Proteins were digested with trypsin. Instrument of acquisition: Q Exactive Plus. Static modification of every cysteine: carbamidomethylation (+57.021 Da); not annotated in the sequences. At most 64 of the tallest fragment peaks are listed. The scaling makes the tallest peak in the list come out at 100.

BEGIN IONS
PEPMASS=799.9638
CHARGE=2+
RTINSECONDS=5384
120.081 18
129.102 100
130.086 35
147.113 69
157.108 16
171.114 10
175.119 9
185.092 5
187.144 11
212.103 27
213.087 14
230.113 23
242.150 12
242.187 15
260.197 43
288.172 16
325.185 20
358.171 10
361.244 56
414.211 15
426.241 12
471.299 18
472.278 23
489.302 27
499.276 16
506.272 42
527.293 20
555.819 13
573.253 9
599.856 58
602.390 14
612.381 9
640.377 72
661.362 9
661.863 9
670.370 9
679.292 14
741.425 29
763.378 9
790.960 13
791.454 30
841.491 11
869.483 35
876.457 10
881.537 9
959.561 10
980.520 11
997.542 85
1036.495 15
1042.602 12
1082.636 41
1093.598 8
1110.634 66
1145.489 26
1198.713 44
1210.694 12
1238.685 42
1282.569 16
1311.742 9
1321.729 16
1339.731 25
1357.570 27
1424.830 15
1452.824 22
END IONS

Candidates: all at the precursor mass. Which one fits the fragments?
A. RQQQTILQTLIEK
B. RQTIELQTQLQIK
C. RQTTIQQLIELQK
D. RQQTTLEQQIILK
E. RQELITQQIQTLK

Which one? E, RQELITQQIQTLK.

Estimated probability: 99%
Assigned peaks:
129.102: y1-H2O+
997.542: b8+
640.377: b5+
147.113: y1+
1110.634: b9+
361.244: y3+
260.197: y2+
1238.685: b10+
1082.636: a9+
869.483: b7+
130.086: y1-NH3+
791.454: parent-NH3++
741.425: b6+
489.302: y4+
212.103: TQ-H2O internal
1339.731: b11+
230.113: TQ internal
472.278: y4-NH3+
1452.824: b12+
527.293: b4+
1321.729: b11-H2O+
499.276: b8++
242.187: y2-H2O+
1424.830: a12+
414.211: b3+
602.390: y5+
555.819: b9++
790.960: parent-H2O++
426.241: b7-H2O++
1210.694: a10+
242.150: QI internal
980.520: b8-NH3+
841.491: a7+
959.561: y8+
358.171: TQQ internal
670.370: b11++
1311.742: a11+
612.381: a5+
661.863: b11-NH3++
661.362: b11-H2O++
1093.598: b9-NH3+